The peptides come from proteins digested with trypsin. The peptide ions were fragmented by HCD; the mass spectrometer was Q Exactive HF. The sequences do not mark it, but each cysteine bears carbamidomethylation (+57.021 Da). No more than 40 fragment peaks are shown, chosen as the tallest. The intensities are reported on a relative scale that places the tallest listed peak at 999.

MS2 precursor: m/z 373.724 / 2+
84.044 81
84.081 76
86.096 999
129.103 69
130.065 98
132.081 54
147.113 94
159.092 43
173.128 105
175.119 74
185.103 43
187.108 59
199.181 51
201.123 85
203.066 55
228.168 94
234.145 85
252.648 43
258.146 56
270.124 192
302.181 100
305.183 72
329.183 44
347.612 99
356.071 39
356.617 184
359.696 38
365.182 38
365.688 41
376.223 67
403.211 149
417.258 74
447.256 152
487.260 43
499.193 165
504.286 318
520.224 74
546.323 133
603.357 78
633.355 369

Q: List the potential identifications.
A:
#1 ISVAAASK (99%)

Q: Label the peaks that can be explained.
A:
147.113,y1
234.145,y2
305.183,y3
376.223,y4
447.256,y5
546.323,y6
633.355,y7
201.123,b2
129.103,y1-H2O
173.128,a2
187.108,internal SV
258.146,internal SVA
329.183,internal SVAA
84.081,imm(K-NH3)
86.096,imm(L/I)

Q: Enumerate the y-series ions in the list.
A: y1, y2, y3, y4, y5, y6 and y7.

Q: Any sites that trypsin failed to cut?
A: No, none.

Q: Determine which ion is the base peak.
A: The peak at m/z 86.096 is assigned to imm(L/I), which represents the immonium ion of leucine or isoleucine.

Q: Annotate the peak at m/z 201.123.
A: Peak m/z 201.123 -> b2: the first 2 residues (IS), charge 1+.